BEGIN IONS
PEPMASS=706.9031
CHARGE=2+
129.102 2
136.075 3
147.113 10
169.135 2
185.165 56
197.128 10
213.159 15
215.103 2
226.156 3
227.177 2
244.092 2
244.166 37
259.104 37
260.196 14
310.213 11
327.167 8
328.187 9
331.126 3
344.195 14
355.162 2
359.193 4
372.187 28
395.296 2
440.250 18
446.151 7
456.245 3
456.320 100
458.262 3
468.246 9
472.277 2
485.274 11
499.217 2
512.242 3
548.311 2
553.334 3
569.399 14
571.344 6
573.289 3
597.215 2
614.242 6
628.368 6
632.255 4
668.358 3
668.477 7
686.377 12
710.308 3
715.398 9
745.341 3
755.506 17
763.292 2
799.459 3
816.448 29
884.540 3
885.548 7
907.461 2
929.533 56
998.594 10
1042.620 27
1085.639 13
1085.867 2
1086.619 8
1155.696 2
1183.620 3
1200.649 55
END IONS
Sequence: LVDSNESVIPVLK
ID confidence: 0.99
Alternative assignments: none
Modifications: none | Chemical formula: C63H109N15O21 | Bonds covered: 10 of 12 | Source protein: Neurochondrin homolog (LOC113498920, A0A7E5W2Y6) | Residues: 702-714 | Protein's organism: Trichoplusia ni | Neutral mass: 1411.792 Da | Residues the ladder does not order: L1-V2, P10-V11
Peak annotations: 129.102 (y1-18), 147.113 (y1), 169.135 (internal PV-28), 185.165 (a2), 197.128 (internal PV), 213.159 (b2), 215.103 (internal VD), 244.092 (internal NE), 260.196 (y2), 310.213 (internal VIP), 328.187 (b3), 331.126 (internal SNE), 446.151 (internal DSNE), 456.320 (y4), 512.242 (b5-17), 569.399 (y5), 668.477 (y6), 745.341 (b7), 755.506 (y7), 884.540 (y8), 998.594 (y9), 1085.639 (y10), 1183.620 (y11-17), 1200.649 (y11)

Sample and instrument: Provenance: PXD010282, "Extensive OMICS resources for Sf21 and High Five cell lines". Species in the dataset: Spodoptera frugiperda and Trichoplusia ni. Conditions of this sample: strain: High Five; material: cells; extract: tryptic peptides, high pH reversed-phase prefractionated; method: MaxQuant Andromeda peak list, HCD FTMS. Proteins were subjected to digestion with trypsin. Where isotope peaks gave a fragment's charge, it was converted to its singly charged m/z.